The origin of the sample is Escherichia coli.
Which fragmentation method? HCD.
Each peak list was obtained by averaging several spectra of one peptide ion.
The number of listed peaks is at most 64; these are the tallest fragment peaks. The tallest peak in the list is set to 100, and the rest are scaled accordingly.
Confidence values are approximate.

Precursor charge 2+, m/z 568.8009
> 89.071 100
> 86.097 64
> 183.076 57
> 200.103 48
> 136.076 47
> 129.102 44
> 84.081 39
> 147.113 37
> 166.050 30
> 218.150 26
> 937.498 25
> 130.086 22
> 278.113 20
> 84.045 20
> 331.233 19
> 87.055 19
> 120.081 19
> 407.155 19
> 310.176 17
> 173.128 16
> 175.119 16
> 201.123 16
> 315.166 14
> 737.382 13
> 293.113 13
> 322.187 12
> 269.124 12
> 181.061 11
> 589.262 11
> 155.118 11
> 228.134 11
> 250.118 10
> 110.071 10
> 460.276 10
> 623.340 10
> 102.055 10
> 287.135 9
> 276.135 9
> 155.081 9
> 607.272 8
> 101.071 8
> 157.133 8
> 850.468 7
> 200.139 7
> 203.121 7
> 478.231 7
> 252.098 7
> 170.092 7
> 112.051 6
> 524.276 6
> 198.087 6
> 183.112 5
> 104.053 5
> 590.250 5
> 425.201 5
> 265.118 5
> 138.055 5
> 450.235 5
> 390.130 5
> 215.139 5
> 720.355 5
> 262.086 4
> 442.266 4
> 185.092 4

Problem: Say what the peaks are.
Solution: 147.113 y1 | 218.150 y2 | 331.233 y3 | 460.276 y4 | 623.340 y5 | 737.382 y6 | 850.468 y7 | 937.498 y8 | 200.103 b2 | 287.135 b3 | 129.102 y1-H2O | 130.086 y1-NH3 | 200.139 y2-H2O | 201.123 y2-NH3 | 442.266 y4-H2O | 720.355 y6-NH3 | 524.276 y9-H2O++ | 183.076 b2-NH3 | 269.124 b3-H2O | 228.134 int LN | 250.118 int NY-CO | 265.118 int YE-CO | 278.113 int NY | 293.113 int YE | 315.166 int SLN | 407.155 int NYE | 478.231 int SLNY | 84.045 imm E-H2O | 84.081 imm K-NH3 | 86.097 imm L/I | 87.055 imm N | 101.071 imm Q | 102.055 imm E | 136.076 imm Y

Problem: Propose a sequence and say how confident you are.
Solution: {"AQSLNYEIAK": 0.99}

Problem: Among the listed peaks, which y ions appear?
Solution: y1, y2, y3, y4, y5, y6, y7 and y8.